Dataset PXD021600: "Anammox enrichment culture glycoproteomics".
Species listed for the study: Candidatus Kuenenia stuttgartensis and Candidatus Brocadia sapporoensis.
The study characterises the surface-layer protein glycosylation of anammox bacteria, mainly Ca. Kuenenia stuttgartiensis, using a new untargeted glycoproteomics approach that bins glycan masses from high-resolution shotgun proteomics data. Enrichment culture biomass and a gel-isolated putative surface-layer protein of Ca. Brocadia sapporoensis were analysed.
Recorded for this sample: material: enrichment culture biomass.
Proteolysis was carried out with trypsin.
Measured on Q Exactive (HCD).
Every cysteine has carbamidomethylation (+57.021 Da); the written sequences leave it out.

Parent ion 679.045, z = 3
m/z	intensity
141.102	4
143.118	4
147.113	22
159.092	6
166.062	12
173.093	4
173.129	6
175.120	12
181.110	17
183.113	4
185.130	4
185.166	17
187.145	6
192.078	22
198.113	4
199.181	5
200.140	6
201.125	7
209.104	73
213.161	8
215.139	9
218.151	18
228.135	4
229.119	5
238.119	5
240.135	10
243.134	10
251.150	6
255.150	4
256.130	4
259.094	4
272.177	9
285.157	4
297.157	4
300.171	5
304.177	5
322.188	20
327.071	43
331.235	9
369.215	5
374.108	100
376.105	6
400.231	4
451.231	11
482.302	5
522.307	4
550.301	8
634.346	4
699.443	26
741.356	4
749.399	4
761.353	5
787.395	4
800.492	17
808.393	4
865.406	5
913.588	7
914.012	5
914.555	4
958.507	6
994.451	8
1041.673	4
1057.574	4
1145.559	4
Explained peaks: 147.113 (y1 +K) | 218.151 (y2 +A) | 331.235 (y3 +L) | 699.443 (y7) | 800.492 (y8 +T) | 1041.673 (y10 +KI) | 914.012 (y17 2+) | 209.104 (b2 +AH) | 322.188 (b3 +L) | 451.231 (b4 +E) | 550.301 (b5 +V) | 808.393 (b7 +EE) | 865.406 (b8 +G) | 994.451 (b9 +E) | 200.140 (y2-H2O) | 201.125 (y2-NH3) | 304.177 (b3-H2O) | 787.395 (b15-H2O 2+) | 181.110 (a2) | 522.307 (a5) | 238.119 (internal-TPG-H2O) | 256.130 (internal-TPG) | 369.215 (internal-ITPG) | 482.302 (internal-PGTLL)
Possible identities:
* AHLEVEEGEKITPGTLLAK (confidence 0.99)
Mods: none
Chemical formula: C90H151N23O30
Backbone bonds with an ion: 12 of 18
Source protein: DNA-directed RNA polymerase subunit beta' (rpoC, Q1Q127)
Protein positions: 1081-1099
Protein's organism: Kuenenia stuttgartiensis
Neutral mass: 2034.113 Da